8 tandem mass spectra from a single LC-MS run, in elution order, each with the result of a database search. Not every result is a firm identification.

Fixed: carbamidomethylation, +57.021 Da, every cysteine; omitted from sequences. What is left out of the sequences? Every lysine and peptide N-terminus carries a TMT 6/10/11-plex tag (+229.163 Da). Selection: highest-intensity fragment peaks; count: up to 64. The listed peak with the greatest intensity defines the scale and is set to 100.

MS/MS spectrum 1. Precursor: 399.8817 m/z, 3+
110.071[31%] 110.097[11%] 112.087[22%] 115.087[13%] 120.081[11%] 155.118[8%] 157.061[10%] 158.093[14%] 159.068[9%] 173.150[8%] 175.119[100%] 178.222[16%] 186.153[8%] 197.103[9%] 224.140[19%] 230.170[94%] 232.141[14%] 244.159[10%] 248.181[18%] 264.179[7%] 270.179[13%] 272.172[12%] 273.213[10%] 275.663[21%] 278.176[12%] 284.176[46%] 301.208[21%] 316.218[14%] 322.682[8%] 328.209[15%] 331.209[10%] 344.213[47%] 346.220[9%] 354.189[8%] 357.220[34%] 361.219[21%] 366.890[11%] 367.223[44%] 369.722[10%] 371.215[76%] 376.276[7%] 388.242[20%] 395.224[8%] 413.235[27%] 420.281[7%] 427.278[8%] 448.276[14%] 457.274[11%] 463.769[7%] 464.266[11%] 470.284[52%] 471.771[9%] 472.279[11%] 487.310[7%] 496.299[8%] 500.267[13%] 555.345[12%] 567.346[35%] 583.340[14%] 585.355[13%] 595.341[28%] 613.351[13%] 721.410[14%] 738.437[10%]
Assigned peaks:
ion	m/z
y1 +R	175.119
y3 +GR	388.242
y4 +V	487.310
y4^2+	244.159
b1 +N	344.213
y1-17	158.093
y3-17	371.215
y4-17	470.284
b2-98	413.235
b3-98	500.267
b4-98	613.351
a1	316.218
parent-98^3+	367.223
LVG internal	270.179
Imm-R-17	112.087
cleaved tag	230.170
Putative peptide: NS[+79.9663]SLVGRR
Certainty: moderate
Next best: NSS[+79.9663]LVGRR [very weak]

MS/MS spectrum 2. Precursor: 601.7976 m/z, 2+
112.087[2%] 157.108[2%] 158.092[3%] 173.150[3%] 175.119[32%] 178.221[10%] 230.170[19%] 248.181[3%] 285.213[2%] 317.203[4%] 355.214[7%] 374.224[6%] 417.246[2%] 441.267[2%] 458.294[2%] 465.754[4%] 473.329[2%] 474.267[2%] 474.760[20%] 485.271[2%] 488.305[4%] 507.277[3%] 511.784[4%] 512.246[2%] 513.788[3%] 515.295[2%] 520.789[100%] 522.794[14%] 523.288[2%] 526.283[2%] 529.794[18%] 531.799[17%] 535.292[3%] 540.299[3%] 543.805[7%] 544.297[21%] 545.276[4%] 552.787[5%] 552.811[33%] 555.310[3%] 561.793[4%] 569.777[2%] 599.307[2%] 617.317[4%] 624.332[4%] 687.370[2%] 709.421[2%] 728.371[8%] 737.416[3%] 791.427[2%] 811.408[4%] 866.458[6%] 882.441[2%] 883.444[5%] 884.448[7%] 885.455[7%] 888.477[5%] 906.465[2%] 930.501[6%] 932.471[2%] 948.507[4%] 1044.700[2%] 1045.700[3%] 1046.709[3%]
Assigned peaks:
ion	m/z
y1 +R	175.119
b1 +S	317.203
b2 +G	374.224
y1-18	157.108
y1-17	158.092
b4-98	540.299
b5-98	687.370
b7-98	930.501
b7-98^2+	465.754
parent-98^2+	552.811
Imm-R-17	112.087
cleaved tag	230.170
Putative peptide: SGPS[+79.9663]FSRR
Certainty: weak
Next best: SGPSFS[+79.9663]RR [weak]

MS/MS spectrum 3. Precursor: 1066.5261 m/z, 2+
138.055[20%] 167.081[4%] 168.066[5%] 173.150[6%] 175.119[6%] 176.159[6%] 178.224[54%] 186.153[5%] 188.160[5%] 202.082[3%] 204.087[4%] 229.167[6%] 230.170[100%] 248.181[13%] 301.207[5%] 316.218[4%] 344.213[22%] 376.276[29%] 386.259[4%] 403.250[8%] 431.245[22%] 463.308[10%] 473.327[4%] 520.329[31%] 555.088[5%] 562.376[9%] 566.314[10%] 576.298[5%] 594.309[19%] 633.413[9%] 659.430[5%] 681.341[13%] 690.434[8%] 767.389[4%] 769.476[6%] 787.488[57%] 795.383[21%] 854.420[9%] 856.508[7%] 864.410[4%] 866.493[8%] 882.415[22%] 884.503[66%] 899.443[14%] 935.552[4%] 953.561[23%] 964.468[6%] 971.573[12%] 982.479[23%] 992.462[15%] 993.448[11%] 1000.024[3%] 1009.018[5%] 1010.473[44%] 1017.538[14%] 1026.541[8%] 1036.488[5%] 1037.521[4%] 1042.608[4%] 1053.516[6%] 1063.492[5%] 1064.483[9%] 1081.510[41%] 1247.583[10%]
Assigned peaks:
ion	m/z
y1 +K	376.276
y2 +S	463.308
y3 +G	520.329
y4 +L	633.413
y5 +G	690.434
y6 +P	787.488
b1 +N	344.213
b2 +S	431.245
b3 +Y	594.309
b4 +S	681.341
b5 +N	795.383
b6 +S	882.415
b7 +Q	1010.473
b8 +A	1081.510
y6-18	769.476
y7-98	856.508
y8-98	953.561
b3-18	576.298
b6-18	864.410
b7-18	992.462
b7-17	993.448
b8-18	1063.492
b8-17	1064.483
b10-98	1247.583
a1	316.218
a2	403.250
a3	566.314
a5	767.389
a6	854.420
a7	982.479
a8	1053.516
parent-98^2+	1017.538
SN internal	202.082
cleaved tag	230.170
Putative peptide: NSYSNSQAPS[+79.9663]PGLGSK
Certainty: very strong
Share of listed intensity explained: 67%
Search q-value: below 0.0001

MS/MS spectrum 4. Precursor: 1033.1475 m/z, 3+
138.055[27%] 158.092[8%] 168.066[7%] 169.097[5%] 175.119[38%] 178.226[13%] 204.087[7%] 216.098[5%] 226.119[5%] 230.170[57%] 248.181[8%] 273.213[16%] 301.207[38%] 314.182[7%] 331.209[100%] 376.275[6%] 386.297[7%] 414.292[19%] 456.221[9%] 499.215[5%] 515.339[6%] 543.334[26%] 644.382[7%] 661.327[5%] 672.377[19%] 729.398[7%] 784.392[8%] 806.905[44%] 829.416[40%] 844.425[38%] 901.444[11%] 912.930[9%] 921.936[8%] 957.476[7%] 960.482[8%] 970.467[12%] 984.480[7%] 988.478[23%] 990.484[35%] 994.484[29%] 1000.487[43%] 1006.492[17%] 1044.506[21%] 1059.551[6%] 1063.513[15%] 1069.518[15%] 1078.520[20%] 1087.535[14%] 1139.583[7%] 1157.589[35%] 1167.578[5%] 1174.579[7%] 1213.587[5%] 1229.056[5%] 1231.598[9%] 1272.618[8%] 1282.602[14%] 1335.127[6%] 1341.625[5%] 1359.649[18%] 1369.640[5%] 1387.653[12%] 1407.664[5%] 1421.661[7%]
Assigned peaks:
ion	m/z
y1 +R	175.119
y3 +GV	331.209
y6 +SQD	661.327
y8 +PA	829.416
y9 +Q	957.476
y10 +S	1044.506
y11 +I	1157.589
y12 +D	1272.618
y13 +S	1359.649
y15^2+ +PR	806.905
b1 +A	301.207
b2 +L	414.292
b3 +E	543.334
b4 +E	672.377
b5 +G	729.398
b6 +D	844.425
b7 +G	901.444
b8 +S	988.478
b10 +VS	1174.579
b11 +G	1231.598
y1-17	158.092
y3-17	314.182
y11-18	1139.583
y20-98^2+	1006.492
y22-98^2+	1078.520
y25-98^2+	1229.056
b8-18	970.467
b11-18	1213.587
b13-98	1387.653
b17-98^2+	921.936
b25-98^2+	1335.127
a1	273.213
a2	386.297
a3	515.339
a4	644.382
a8	960.482
parent-98^3+	1000.487
PA internal	169.097
SQ internal	216.098
QP internal	226.119
PRSD internal	456.221
PASQD internal	499.215
cleaved tag	230.170
Putative peptide: ALEEGDGSVSGSS[+79.9663]PRSDISQPASQDGVR
Certainty: strong
Share of listed intensity explained: 76%

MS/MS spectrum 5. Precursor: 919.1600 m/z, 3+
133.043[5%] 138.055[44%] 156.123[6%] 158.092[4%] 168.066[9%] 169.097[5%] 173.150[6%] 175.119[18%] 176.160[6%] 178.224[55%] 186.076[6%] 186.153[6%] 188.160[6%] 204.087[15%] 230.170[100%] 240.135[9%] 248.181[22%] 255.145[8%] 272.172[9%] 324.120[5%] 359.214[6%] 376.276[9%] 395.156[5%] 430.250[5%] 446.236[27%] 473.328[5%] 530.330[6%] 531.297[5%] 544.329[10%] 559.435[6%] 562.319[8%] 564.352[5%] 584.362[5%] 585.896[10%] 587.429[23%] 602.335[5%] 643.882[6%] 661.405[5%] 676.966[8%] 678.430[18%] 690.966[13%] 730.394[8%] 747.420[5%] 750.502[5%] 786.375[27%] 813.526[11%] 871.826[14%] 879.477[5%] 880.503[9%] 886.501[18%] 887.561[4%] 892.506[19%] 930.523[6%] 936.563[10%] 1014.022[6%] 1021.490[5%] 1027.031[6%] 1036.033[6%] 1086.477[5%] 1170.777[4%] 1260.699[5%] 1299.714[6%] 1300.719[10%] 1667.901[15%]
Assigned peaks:
ion	m/z
y1 +R	175.119
y2 +P	272.172
y4 +SS	446.236
y7 +PQD	786.375
b1 +K	587.429
b3 +PE	813.526
b4 +K	1170.777
b4^2+	585.896
b6^2+ +PL	690.966
y1-17	158.092
y2-17	255.145
y17-98^2+	1036.033
b11-98^2+	936.563
a1	559.435
parent-98^3+	886.501
PEK internal	584.362
cleaved tag	230.170
Putative peptide: KPEKPLFSSTS[+79.9663]PQDSSPR
Certainty: weak
Next best: KPEKPLFSS[+79.9663]TSPQDSSPR [very weak]; KPEKPLFS[+79.9663]STSPQDSSPR [very weak]; KPEKPLFSST[+79.9663]SPQDSSPR [very weak]

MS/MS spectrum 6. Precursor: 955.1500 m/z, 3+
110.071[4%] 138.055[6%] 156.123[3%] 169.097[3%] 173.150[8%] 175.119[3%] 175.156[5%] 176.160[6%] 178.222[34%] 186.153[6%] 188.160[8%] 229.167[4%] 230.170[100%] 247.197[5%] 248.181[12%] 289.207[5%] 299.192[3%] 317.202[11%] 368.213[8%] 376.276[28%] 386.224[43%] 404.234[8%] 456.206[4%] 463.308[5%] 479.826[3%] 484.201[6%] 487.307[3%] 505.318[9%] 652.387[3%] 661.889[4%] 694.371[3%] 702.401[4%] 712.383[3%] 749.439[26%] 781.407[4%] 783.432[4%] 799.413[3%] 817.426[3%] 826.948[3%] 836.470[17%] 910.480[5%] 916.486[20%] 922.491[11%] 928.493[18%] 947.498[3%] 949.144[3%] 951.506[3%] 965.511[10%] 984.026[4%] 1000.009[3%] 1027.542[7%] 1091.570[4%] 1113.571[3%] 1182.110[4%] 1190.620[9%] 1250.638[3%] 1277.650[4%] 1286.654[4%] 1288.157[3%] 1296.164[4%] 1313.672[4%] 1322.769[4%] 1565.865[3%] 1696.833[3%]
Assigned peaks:
ion	m/z
y1 +K	376.276
y2 +E	505.318
y3 +F	652.387
y4 +P	749.439
y5 +S	836.470
y6 +E	965.511
y7 +K	1322.769
y7^2+	661.889
y9 +NE	1565.865
y9^2+	783.432
y10^2+ +S	826.948
y13^2+ +LSN	984.026
y14^2+ +S	1027.542
y15^2+ +Q	1091.570
y17^2+ +PT	1190.620
b1 +S	317.202
b2 +S[+79.9663]	484.201
y2-18	487.307
y6-18	947.498
y17-17^2+	1182.110
b2-98	386.224
b5-98	712.383
b6-98	799.413
b9-98	1113.571
a1	289.207
a2	456.206
parent-98^3+	922.491
parent-18^3+	949.144
cleaved tag	230.170
Putative peptide: SS[+79.9663]PTQSLSNSNEKESPFEK
Certainty: strong
Share of listed intensity explained: 60%
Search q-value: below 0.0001

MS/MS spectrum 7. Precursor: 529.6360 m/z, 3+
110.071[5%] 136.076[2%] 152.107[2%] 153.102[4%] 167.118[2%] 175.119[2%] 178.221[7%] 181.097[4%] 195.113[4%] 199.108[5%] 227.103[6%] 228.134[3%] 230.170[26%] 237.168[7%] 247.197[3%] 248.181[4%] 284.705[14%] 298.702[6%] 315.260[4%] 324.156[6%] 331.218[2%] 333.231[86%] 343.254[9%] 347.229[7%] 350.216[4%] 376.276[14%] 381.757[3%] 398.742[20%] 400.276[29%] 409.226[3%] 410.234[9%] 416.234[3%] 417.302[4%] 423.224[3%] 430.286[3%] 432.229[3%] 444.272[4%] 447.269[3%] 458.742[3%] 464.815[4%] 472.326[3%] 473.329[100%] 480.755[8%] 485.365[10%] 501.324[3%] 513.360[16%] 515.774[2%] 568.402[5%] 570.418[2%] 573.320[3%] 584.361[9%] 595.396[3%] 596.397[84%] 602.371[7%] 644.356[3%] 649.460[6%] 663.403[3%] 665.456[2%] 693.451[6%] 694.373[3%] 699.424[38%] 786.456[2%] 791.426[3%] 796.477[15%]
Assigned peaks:
ion	m/z
y1 +K	376.276
y2 +P	473.329
y2^2+	237.168
y3 +E	602.371
y4 +P	699.424
y4^2+	350.216
y5 +P	796.477
y5^2+	398.742
y6^2+ +P	447.269
b1 +L	343.254
b2 +G	400.276
b3 +L	513.360
b4 +T[+79.9663]	694.373
b5 +P	791.426
y3-18	584.361
b4-98	596.397
b5-98	693.451
a1	315.260
a3	485.365
PP-28 internal	167.118
PP internal	195.113
PE-28 internal	199.108
PE internal	227.103
PPE internal	324.156
cleaved tag	230.170
Putative peptide: LGLT[+79.9663]PPPEPK
Certainty: very strong
Share of listed intensity explained: 65%
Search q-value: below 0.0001

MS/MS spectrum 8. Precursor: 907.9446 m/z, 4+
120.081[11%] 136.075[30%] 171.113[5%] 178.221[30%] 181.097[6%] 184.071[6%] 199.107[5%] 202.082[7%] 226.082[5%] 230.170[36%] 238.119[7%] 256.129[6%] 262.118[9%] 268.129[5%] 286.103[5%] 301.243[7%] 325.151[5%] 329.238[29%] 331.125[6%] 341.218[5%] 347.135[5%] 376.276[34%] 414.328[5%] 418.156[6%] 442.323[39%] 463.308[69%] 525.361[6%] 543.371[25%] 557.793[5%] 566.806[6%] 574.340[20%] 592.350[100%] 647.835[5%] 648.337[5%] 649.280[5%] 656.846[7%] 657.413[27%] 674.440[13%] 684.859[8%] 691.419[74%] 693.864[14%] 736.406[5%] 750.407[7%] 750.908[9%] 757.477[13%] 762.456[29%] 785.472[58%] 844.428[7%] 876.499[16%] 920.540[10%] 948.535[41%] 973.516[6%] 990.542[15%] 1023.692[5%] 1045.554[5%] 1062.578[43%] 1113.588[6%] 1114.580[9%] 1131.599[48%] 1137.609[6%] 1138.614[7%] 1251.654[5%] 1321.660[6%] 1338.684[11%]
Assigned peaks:
ion	m/z
y1 +K	376.276
y2 +S	463.308
y3 +E	592.350
y4 +V	691.419
y5 +A	762.456
y6 +N	876.499
y7 +N	990.542
y8 +F	1137.609
y9 +N	1251.654
y10 +S	1338.684
b1 +V	329.238
b2 +I	442.323
b3 +T	543.371
b4 +N	657.413
b5 +Q	785.472
b6 +Y	948.535
b7 +N	1062.578
y3-18	574.340
y7-17	973.516
y10-17	1321.660
b3-18	525.361
b7-17	1045.554
b8-98	1131.599
a1	301.243
a2	414.328
a5	757.477
a6	920.540
GL internal	171.113
PT-18 internal	181.097
SN-18 internal	184.071
PT internal	199.107
SN internal	202.082
PTG-18 internal	238.119
PTG internal	256.129
NF internal	262.118
SEN internal	331.125
SSEN internal	418.156
Imm-F	120.081
Imm-Y	136.075
cleaved tag	230.170
y8 iso1	1138.614
Putative peptide: VITNQYNS[+79.9663]PTGLYSSENISNFNNAVESK
Certainty: strong
Share of listed intensity explained: 84%
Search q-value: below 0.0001

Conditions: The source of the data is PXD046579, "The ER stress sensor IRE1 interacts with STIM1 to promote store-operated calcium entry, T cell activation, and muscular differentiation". Sample from Mus musculus. Lysis, trypsin digestion, TMT labelling, pooling, Fe-NTA phosphopeptide enrichment; nanoLC C18 180 min gradient on Orbitrap Fusion Lumos, DDA with HCD MS2 in Orbitrap. The sample: strain: mouse embryonic fibroblasts; material: cells; medium: 25 mM glucose medium; extract: Fe-NTA phosphopeptide enrichment; mixed genotypes: IRE1 knockout and IRE1 knockout with IRE1-HA re-expression. Cleaved with trypsin. Which instrument and fragmentation? Orbitrap Fusion Lumos and HCD.